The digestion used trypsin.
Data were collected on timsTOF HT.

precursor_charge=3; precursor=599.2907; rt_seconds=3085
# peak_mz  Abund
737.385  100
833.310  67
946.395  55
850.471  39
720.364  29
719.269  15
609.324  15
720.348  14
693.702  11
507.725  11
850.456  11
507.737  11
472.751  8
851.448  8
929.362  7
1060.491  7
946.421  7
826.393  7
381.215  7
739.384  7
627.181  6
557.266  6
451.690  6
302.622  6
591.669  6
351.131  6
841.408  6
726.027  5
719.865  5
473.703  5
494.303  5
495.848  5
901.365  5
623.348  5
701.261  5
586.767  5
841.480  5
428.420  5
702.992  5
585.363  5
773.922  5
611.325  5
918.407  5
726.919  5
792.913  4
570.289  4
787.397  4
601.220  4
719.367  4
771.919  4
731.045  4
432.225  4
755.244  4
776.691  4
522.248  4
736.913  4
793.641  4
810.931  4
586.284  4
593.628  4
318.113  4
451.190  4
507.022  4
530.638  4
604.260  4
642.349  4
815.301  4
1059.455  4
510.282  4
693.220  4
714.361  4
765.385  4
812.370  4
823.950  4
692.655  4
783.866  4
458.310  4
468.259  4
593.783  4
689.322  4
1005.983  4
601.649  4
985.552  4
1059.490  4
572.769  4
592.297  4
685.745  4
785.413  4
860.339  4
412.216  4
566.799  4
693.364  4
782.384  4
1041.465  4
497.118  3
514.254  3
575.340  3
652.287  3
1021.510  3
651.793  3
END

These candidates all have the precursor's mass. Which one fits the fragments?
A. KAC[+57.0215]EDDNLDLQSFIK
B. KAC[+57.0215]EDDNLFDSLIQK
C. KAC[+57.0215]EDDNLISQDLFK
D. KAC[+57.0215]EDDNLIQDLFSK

Answer: D

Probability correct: 99%
Matched peaks: b5²⁺ 302.622; b6-H2O²⁺ 351.131; y3 381.215; b8²⁺ 473.703; y4 494.303; y5-NH3 592.297; y5 609.324; b11²⁺ 651.793; b6-H2O 701.261; b6 719.269; y6-H2O 719.367; y6-NH3 720.364; y6 737.385; b7-H2O 815.301; b7 833.310; y7 850.471; a8 918.407; b8-NH3 929.362; b8 946.395; b9-H2O 1041.465; b9 1059.490